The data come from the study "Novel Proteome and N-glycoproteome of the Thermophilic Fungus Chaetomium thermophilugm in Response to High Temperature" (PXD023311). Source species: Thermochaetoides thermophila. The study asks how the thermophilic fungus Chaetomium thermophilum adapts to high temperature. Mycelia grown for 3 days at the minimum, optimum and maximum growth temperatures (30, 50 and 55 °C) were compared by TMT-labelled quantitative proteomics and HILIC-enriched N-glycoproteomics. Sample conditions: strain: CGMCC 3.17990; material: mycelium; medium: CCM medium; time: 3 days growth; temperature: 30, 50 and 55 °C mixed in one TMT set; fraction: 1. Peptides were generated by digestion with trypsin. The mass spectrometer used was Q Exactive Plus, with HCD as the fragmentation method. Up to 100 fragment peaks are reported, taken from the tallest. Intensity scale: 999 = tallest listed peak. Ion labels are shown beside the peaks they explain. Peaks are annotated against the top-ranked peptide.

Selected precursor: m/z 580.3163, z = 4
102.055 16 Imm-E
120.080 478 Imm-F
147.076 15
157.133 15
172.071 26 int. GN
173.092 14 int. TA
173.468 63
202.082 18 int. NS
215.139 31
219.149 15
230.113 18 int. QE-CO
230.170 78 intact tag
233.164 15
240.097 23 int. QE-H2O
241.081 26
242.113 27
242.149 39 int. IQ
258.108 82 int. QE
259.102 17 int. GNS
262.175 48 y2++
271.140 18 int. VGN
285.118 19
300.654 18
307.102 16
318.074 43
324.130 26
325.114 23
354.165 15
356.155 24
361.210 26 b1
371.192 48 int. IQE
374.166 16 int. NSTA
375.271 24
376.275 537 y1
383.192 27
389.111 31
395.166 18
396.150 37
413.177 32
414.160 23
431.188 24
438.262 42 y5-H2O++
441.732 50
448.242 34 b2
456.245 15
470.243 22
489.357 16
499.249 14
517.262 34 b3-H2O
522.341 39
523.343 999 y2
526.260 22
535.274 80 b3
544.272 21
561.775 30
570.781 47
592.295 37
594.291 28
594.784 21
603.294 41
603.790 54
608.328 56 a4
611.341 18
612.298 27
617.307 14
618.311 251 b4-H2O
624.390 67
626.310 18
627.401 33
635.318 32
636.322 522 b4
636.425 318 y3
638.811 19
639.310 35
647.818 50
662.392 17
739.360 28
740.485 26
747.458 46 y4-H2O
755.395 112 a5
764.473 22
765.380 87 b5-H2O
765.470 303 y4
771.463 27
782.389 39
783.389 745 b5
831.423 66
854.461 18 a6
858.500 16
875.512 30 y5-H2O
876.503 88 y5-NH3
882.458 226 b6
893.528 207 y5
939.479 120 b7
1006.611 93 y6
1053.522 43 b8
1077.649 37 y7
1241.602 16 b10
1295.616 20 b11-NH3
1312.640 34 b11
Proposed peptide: [TMT6plex]-MSSTFVGNSTAIQELFK[TMT6plex] 0.99
PTMs: a TMT 6/10/11-plex tag on the N-terminus and a TMT 6/10/11-plex tag on K17
Chemical formula: C98[13C]8H170N22[15N]2O31S
Precursor error: -1.4 ppm
Cleavages seen: 15 of 16
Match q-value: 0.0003
Taxon: Chaetomium thermophilum
Neutral mass: 2317.236 Da